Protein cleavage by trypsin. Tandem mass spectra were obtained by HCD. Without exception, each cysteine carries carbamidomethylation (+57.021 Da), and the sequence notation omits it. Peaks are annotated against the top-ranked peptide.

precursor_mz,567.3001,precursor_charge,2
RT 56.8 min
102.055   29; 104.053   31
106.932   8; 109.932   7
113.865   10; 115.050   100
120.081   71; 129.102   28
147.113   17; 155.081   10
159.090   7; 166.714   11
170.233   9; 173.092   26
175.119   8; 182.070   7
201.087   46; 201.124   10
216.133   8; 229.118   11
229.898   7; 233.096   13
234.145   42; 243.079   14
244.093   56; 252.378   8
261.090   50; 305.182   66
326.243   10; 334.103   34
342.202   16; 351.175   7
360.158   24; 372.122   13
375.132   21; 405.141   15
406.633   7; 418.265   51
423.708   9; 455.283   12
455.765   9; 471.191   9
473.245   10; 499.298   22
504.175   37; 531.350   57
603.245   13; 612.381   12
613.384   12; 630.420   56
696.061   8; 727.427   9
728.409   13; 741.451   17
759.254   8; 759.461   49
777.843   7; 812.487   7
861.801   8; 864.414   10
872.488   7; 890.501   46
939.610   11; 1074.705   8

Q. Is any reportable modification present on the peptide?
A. Yes. Modification entry: carbamylation on the N-terminus.

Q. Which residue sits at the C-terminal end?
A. Lysine, i.e. K.

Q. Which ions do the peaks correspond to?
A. [(147.113, "y(1)"), (234.145, "y(2)"), (305.182, "y(3)"), (418.265, "y(4)"), (531.350, "y(5)"), (630.420, "y(6)"), (759.461, "y(7)"), (890.501, "y(8)"), (115.050, "b(1)"), (244.093, "b(2)"), (375.132, "b(3)"), (504.175, "b(4)"), (603.245, "b(5)"), (129.102, "y(1)-H2O"), (216.133, "y(2)-H2O"), (741.451, "y(7)-H2O"), (872.488, "y(8)-H2O"), (201.124, "int EV-CO"), (229.118, "int EV"), (233.096, "int EM-CO"), (243.079, "int EM-H2O"), (261.090, "int EM"), (326.243, "int VLL"), (342.202, "int EVL"), (360.158, "int MEV"), (455.283, "int EVLL"), (473.245, "int MEVL"), (102.055, "Imm-E"), (104.053, "Imm-M")]

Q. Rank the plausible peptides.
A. (carb)-AEMEVLLASK 99%

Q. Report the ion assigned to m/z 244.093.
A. The peak at m/z 244.093 is assigned to b(2), which represents the first 2 residues (AE), charge 1+.